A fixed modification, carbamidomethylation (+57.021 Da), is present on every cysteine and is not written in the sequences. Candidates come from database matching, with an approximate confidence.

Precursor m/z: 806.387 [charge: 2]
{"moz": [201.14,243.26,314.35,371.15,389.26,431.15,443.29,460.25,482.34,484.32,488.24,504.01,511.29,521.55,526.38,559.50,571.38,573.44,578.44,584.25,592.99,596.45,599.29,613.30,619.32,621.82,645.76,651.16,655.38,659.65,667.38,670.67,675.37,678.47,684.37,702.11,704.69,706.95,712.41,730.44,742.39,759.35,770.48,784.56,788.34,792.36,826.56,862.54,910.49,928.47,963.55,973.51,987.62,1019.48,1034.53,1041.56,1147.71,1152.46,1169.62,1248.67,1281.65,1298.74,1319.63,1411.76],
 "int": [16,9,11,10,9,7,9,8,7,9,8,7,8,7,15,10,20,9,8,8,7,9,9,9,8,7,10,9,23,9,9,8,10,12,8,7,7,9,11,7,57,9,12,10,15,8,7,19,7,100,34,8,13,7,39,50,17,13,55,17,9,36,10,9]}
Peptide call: AELEQLWSETSYR
Match confidence: confident, 99%
Could also be: none
Modifications: none; Calculated monoisotopic mass: 1610.7577 Da; Neutral mass: 1610.759 Da; Order taken from the database: A1-E2, T10-R13
Peak labels: b2 at 201.14 | b3 at 314.35 | b4 at 443.29 | y8++ at 521.55 | y4 at 526.38 | b5 at 571.38 | y5 at 655.38 | b6-NH3 at 667.38 | b6 at 684.37 | y6 at 742.39 | y7-H2O at 910.49 | y7 at 928.47 | y8 at 1041.56 | y9 at 1169.62 | y10-NH3 at 1281.65 | y10 at 1298.74 | y11 at 1411.76

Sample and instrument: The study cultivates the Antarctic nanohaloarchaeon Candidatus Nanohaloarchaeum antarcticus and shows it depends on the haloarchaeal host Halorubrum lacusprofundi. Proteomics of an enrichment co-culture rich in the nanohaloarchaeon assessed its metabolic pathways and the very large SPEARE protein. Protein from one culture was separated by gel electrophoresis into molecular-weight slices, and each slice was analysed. Conditions of this sample: run type: fraction series; organism: Candidatus Nanohaloarchaeum antarcticus with Halorubrum lacusprofundi (enrichment co-culture); material: cells (whole cell protein extract); extract: SDS-PAGE gel slice, in-gel trypsin digest; fraction: gel slice 175-315 kDa. The digest was prepared with trypsin. Measurements were performed with Orbitrap Fusion Lumos as the instrument. MS2 resolution: low (0.5 m/z tolerance).